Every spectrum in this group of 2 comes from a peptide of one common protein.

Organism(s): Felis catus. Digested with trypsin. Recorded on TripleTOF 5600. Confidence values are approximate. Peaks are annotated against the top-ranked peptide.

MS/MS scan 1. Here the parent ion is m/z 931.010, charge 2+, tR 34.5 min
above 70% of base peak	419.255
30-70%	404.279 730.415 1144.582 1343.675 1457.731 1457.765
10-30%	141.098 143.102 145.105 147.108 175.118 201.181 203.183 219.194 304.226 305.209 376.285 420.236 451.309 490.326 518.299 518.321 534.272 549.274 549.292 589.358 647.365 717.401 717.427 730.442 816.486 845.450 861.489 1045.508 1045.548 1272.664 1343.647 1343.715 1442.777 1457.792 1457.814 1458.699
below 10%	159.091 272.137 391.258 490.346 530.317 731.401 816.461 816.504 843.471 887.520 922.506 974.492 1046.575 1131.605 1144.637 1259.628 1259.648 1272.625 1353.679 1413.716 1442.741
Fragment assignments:
175.12 y1
730.42 y6
845.45 y7
974.49 y8
1045.51 y9
1144.58 y10
1272.66 y11
1343.68 y12
1442.78 y13
419.26 b1
518.32 b2
589.36 b3
717.43 b4
816.49 b5
887.52 b6
1131.61 b8
272.14 y2-17
391.26 a1
490.33 a2
922.51 precursor-17^2
Plausible peptides:
- (itraq8)-NVAQVAEDTVLQNR, 99%

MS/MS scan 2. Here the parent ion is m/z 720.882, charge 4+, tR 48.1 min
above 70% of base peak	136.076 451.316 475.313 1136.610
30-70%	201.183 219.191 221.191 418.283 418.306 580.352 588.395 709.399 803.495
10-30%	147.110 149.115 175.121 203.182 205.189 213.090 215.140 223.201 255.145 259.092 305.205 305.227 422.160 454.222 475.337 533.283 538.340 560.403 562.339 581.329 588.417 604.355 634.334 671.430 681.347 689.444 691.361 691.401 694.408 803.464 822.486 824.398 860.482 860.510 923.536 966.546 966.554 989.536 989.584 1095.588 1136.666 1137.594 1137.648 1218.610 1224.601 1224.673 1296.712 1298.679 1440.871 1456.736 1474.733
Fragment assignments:
451.32 y1
580.35 y2
709.40 y3
822.49 y4
923.54 y5
475.31 b2
588.40 b3
689.44 b4
803.50 b5
966.55 b6
1095.59 b7
1474.73 b10
562.34 y2-18
691.40 y3-18
671.43 b4-18
1456.74 b10-18
560.40 a3
136.08 Imm-Y
Plausible peptides:
- (itraq8)-IGITNYEEYSLIQETIEEK(itraq8), 99%

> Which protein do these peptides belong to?
Talin 2 (TLN2, A0ABI7ZL41).